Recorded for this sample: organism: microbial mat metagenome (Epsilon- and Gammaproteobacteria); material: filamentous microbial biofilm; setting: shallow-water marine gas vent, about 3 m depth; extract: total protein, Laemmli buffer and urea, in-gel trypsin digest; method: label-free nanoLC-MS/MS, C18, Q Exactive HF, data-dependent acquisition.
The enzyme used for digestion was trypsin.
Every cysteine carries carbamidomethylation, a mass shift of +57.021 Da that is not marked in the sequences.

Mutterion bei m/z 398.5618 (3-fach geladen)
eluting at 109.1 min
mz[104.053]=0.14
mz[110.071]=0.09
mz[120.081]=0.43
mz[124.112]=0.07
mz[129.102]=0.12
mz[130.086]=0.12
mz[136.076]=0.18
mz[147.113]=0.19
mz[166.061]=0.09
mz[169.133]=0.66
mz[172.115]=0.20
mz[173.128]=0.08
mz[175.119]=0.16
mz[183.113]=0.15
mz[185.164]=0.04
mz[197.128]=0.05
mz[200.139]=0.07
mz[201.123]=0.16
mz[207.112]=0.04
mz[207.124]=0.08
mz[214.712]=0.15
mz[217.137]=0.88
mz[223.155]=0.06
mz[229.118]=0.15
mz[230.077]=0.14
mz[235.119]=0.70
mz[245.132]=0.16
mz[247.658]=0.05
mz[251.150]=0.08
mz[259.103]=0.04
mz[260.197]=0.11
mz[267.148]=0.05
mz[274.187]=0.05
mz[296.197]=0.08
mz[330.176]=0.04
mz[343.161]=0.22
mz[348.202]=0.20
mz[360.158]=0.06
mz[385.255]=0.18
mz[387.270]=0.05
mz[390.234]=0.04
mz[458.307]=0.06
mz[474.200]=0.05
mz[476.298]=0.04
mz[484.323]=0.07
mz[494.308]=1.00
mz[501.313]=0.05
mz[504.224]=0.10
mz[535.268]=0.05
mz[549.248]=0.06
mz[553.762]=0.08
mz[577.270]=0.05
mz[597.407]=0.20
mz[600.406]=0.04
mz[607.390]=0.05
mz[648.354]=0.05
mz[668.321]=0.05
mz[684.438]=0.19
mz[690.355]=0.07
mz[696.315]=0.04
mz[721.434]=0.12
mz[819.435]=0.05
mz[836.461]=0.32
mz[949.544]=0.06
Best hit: IMLDNIPHIK - 99%
Chemical formula: C54H92N14O14S; Calculated mass: 1192.6638 Da; Share of listed intensity explained: 43%; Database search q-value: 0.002; Observed mass: 1192.664 Da; Order not shown by the fragments: I1-M2, P7-H8
Peak assignments: 147.113 = y1, 260.197 = y2, 494.308 = y4, 247.658 = y4^2, 607.390 = y5, 721.434 = y6, 836.461 = y7, 949.544 = y8, 245.132 = b2, 129.102 = y1-H2O, 130.086 = y1-NH3, 476.298 = y4-H2O, 819.435 = y7-NH3, 217.137 = a2, 343.161 = LDN internal, 348.202 = IPH internal, 360.158 = MLD internal, 474.200 = MLDN internal, 104.053 = imm(M), 110.071 = imm(H)